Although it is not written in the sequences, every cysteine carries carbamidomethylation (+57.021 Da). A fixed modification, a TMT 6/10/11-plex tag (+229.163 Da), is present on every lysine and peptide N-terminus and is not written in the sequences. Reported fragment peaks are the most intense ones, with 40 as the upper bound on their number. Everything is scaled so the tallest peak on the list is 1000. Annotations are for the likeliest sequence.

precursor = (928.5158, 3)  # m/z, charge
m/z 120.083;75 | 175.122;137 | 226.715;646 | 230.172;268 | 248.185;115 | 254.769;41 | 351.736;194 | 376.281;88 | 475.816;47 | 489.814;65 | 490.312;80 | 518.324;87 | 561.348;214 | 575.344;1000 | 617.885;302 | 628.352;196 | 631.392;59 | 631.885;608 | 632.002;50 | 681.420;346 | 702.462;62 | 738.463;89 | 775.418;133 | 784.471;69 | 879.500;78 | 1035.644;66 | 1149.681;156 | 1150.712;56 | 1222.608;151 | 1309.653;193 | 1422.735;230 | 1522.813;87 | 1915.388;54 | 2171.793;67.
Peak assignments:
- imm. F, 120.083
- y1+, 175.122
- whole tag, 230.172
- b2++, 351.736
- b4++, 489.814
- b5++, 518.324
- b6++, 575.344
- y6+, 628.352
- b7++, 631.885
- b8++, 681.420
- b2+, 702.462
- y7+, 775.418
- b5+, 1035.644
- b6+, 1149.681
- y12+, 1222.608
- y13+, 1309.653
- y14+, 1422.735
Peptide matches:
1. KDLYGNIVLSGGTTMFPGIADR (secure)
PTMs: only the fixed ones
Chemical formula: C119[13C]8H205N29[15N]2O36S
Precursor mass error: +5.8 ppm
Observed mass: 2782.526 Da

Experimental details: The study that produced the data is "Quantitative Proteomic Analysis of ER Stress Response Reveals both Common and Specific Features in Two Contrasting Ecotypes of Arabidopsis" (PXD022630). Organism: Arabidopsis thaliana. Recorded for this sample: material: whole seedlings. Proteolytic enzyme: trypsin. Note that the data were acquired on Q Exactive with HCD fragmentation.